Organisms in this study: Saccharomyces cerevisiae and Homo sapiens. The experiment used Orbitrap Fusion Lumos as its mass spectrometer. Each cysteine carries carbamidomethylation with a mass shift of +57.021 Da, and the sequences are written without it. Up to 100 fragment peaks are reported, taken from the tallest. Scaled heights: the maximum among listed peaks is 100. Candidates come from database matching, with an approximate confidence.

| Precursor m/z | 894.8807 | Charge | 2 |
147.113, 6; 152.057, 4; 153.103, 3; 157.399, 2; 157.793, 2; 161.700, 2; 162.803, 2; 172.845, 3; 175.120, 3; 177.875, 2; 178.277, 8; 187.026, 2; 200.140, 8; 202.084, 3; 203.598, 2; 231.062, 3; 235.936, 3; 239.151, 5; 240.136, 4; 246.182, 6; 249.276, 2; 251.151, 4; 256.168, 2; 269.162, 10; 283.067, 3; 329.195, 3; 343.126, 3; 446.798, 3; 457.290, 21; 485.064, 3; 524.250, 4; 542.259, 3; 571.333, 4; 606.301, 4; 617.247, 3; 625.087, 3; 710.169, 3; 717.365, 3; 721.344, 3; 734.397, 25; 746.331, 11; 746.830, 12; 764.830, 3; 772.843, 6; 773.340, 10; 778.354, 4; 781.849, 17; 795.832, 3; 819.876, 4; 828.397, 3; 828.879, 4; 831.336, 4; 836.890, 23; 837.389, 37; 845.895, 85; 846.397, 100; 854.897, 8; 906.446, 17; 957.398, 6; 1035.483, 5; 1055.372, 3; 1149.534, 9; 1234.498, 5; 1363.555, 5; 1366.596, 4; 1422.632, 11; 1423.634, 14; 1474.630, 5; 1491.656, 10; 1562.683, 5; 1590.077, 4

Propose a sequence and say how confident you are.
KAS[Phospho]GSENEGDYNPGRK, probability 0.95

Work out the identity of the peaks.
147.11 y1; 200.14 b2; 269.16 b3-H3PO4; 457.29 y4; 542.26 b6-H3PO4; 571.33 y5; 717.37 y6-NH3; 734.40 y6; 746.33 y14-H3PO4++; 746.83 y14-H3PO4++ isotope; 772.84 b15-H3PO4++; 773.34 b15-H3PO4++ isotope; 781.85 y15-H3PO4++; 845.90 precursor-H3PO4++; 846.40 precursor-H3PO4++ isotope; 906.45 y8; 957.40 b10-H3PO4; 1035.48 y9; 1055.37 b10; 1149.53 y10; 1234.50 b12-H3PO4; 1422.63 y13; 1423.63 y13 isotope; 1491.66 y14-H3PO4; 1562.68 y15-H3PO4